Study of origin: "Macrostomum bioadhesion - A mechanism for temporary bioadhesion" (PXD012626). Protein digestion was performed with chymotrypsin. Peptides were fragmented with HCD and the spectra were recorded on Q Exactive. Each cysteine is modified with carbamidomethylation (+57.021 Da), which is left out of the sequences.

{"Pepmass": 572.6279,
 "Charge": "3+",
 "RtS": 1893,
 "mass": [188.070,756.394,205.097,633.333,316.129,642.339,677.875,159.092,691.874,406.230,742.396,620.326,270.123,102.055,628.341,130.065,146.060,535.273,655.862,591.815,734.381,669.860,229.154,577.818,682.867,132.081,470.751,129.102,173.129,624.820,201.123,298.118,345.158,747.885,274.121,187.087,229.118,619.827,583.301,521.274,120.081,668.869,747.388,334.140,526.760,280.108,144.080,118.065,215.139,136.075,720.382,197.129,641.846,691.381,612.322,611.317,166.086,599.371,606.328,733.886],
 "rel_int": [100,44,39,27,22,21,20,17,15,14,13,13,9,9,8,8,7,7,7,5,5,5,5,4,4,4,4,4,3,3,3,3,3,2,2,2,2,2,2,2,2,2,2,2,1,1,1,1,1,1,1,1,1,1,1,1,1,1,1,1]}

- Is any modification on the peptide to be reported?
  None to report.

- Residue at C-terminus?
  It is tryptophan (W).

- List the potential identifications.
  TGKRRPDEELTVEW
ID confidence: confident, 99%

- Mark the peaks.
  E immonium: 102.055
W immonium: 159.092
int(TV-CO): 173.129
y1-H2O: 187.087
int(LT-H2O): 197.129
int(TV): 201.123
y1: 205.097
int(LT): 215.139
int(VE): 229.118
y2-H2O: 316.129
y2: 334.140
b7++: 406.230
b8++: 470.751
b9-NH3++: 526.760
b9++: 535.273
b10-NH3++: 583.301
b10++: 591.815
b5: 599.371
b11-H2O++: 633.333
b11++: 642.339
b12-H2O++: 682.867
b12++: 691.874
b13-H2O++: 747.388
b13-NH3++: 747.885
b13++: 756.394

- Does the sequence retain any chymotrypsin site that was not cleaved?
  missed=1; after L10.

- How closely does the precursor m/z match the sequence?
  Taking 572.6286 as the calculated m/z, the error equals -1.2 ppm.

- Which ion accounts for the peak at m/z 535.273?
  m/z 535.273: b9++, the first 9 residues (TGKRRPDEE), charge 2+.

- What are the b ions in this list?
  b5, b7, b8, b9, b10, b11, b12 and b13.